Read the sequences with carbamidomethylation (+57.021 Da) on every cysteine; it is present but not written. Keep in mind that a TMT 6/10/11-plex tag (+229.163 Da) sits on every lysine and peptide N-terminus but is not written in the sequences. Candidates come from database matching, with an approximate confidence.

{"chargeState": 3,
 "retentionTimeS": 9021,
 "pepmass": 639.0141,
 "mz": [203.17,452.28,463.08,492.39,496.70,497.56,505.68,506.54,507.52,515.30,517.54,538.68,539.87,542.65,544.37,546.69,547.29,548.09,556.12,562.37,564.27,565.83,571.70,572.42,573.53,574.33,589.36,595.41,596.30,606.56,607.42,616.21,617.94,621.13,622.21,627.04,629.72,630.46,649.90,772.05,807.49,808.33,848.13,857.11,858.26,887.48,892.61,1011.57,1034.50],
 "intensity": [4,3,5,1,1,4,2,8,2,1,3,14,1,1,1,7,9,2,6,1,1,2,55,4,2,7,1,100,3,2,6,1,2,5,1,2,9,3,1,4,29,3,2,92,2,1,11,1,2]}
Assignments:
203.17,y2 +AL
572.42,b4
571.70,b9^2+
772.05,b12^2+ +RED
807.49,b13^2+ +A
857.11,b14^2+ +V
892.61,b15^2+ +A
848.13,b14-18^2+
Matches:
1. TAAVALQEEREDAVAL [0.65]

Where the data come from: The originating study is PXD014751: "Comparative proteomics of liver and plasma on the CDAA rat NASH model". Sample organism: Rattus norvegicus. Conditions of this sample: strain: Han Wistar (RjHan:WI); time: 12 weeks on diet; diet: CDAA and CSAA animals mixed in one TMT plex. The protease here was trypsin. Tandem mass spectra were obtained on Orbitrap Fusion Lumos by means of CID fragmentation. Fragment tolerance: 0.5 m/z.